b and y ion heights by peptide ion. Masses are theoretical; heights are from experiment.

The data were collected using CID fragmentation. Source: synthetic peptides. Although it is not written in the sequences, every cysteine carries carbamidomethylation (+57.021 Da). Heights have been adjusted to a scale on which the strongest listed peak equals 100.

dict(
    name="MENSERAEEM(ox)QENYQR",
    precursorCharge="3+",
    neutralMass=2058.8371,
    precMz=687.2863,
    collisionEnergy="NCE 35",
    mz=[261.0904,303.1775,355.1668,374.1581,375.1333,409.6767,419.1961,462.1653,466.2408,474.1980,492.7138,538.7193,557.2351,580.2838,591.2079,612.2370,621.7564,657.2750,676.2663,709.3264,735.3255,740.7876,747.3090,797.8090,799.8468,818.3461,837.3849,843.3629,879.3407,900.3843,943.3700,947.3887,964.9056,984.4203,1076.4313,1113.4629,1223.4667],
    rel=[8,4,1,1,4,3,3,2,10,4,3,6,3,25,2,14,5,7,23,17,9,22,4,9,11,4,12,18,7,100,8,9,26,4,6,3,2],
    annotation=["b2","y2","y5 2+","b6 2+","b3","b7 2+","y6 2+","b4","y3","b8 2+","y7 2+","b9 2+","y8 2+","y4","b5","b10 2+","y9 2+","y10 2+","b11 2+","y5","y11 2+","b12 2+","b6","b13 2+","y12 2+","b7","y6","y13 2+","b14 2+","y14 2+","b15 2+","b8","y15 2+","y7","b9","y8","b10"]
)

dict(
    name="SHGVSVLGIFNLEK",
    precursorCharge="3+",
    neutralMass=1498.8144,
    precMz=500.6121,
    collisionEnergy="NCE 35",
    mz=[147.1128,276.1554,284.1479,325.6790,340.6899,369.2007,382.2211,389.2395,410.7318,425.7427,467.2738,556.2984,567.2885,612.8404,638.3690,650.3508,677.3617,680.3726,737.3940,763.4349,820.4564,850.4781,933.5404],
    rel=[2,6,2,8,30,13,18,4,41,72,35,6,39,18,1,100,50,30,41,13,55,6,2],
    annotation=["y1","y2","b6 2+","y5 2+","b7 2+","b8 2+","y6 2+","y3","y7 2+","b9 2+","y8 2+","b11 2+","b6","b12 2+","y12 2+","y5","b13 2+","b7","b8","y6","y7","b9","y8"]
)

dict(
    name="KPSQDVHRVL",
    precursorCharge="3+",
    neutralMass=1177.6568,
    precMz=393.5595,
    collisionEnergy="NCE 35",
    mz=[262.6688,312.2030,387.2714,477.2618,524.3303,525.7881,556.2725,655.3409],
    rel=[13,100,6,5,9,48,24,2],
    annotation=["y4 2+","y5 2+","y3","y8 2+","y4","y9 2+","b5","b6"]
)

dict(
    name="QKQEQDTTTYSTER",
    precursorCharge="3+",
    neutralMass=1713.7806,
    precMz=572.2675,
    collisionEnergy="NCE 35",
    mz=[304.1616,328.1559,379.1774,405.2092,429.2036,429.7012,480.2251,492.2412,514.2620,530.7489,601.2702,612.2806,655.3046,729.8208,756.3522,757.3475,770.8417,857.4000,858.3952,958.4476,959.4429,1073.4746],
    rel=[6,9,18,24,6,18,32,85,6,21,3,18,100,6,68,29,3,29,18,9,9,3],
    annotation=["y2","y5 2+","b6 2+","y3","y7 2+","b7 2+","b8 2+","y4","b4","b9 2+","y10 2+","b10 2+","y5","y12 2+","y6","b6","b13 2+","y7","b7","y8","b8","y9"]
)

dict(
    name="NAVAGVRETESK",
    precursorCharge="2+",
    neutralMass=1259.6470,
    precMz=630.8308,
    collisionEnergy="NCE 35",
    mz=[186.0873,234.1448,285.1557,356.1928,363.1874,413.2143,453.2380,464.2351,488.7565,512.2827,514.2620,538.2908,557.7780,573.8093,593.2777,668.3839,749.3788,797.4265,848.4472,898.4741,905.4687,976.5058,1027.5167,1075.5742,1114.5487],
    rel=[4,19,34,5,3,2,3,13,20,2,3,66,2,22,5,4,16,20,11,8,52,100,61,20,19],
    annotation=["b2","y2","b3","b4","y3","b5","y8 2+","y4","y9 2+","b6","b10 2+","y10 2+","b11 2+","y11 2+","y5","b7","y6","b8","y7","b9","y8","y9","b10","y10","b11"]
)

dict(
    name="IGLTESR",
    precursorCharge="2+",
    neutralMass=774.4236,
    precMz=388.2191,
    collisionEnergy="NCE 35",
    mz=[171.1128,175.1190,262.1510,284.1969,303.1663,331.6770,391.1936,492.2412,514.2871,605.3253,662.3468],
    rel=[29,5,31,23,28,1,2,100,7,66,88],
    annotation=["b2","y1","y2","b3","y5 2+","y6 2+","y3","y4","b5","y5","y6"]
)

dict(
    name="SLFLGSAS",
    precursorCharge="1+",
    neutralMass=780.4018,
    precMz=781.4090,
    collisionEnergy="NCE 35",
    mz=[321.1405,348.1918,434.2245,461.2758,518.2973,581.2930,605.3293,676.3665,694.3770],
    rel=[1,8,23,20,16,38,34,100,4],
    annotation=["y4","b3","y5","b4","b5","y6","b6","b7","y7"]
)